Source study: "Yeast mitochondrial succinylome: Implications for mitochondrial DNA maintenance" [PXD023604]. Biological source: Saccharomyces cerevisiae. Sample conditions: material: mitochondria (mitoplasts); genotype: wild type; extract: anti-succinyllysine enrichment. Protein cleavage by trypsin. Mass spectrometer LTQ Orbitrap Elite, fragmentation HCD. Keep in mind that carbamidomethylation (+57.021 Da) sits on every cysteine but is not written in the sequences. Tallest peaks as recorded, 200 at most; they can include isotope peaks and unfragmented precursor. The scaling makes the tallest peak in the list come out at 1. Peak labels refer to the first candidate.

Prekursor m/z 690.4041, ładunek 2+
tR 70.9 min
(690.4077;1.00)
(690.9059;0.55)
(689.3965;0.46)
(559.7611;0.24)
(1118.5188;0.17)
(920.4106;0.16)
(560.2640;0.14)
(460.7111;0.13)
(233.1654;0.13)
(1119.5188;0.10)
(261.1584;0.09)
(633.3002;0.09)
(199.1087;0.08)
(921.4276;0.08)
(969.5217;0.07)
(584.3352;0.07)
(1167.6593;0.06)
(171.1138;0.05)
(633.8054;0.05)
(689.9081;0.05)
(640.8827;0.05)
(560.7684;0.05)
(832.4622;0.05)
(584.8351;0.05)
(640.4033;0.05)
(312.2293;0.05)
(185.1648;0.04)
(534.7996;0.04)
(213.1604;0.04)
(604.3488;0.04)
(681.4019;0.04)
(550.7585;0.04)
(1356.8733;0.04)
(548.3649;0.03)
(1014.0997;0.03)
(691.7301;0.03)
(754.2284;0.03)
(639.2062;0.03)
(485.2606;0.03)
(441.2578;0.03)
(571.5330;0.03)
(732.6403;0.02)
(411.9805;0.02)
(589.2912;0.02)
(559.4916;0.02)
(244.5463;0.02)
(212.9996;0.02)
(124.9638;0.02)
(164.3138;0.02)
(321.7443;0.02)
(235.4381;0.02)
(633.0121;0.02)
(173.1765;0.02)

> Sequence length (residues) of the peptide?
Length: 11 residues.

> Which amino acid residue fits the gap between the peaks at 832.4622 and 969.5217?
Subtraction gives 137.0595, which matches the residue mass of histidine (H) (137.0589).

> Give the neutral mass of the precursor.
The expression (m/z − 1.00728) × 2 evaluates to 1378.794 Da.

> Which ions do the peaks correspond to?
{"185.1648": "a2", "213.1604": "b2", "312.2293": "b3", "485.2606": "y7^2", "534.7996": "y8^2", "548.3649": "b5", "584.3352": "y9^2", "584.8351": "y9^2 13C", "604.3488": "y5", "640.8827": "y10^2", "681.4019": "p-H2O^2", "690.4077": "p^2", "690.9059": "p^2 13C", "832.4622": "y6", "969.5217": "y7", "1167.6593": "y9"}

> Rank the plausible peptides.
1. VIVVHK[Succinyl]STIQR 99%

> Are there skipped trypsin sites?
Count: 0.

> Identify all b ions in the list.
b2, b3 and b5.

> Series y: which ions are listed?
y5, y6, y7, y8, y9 and y10.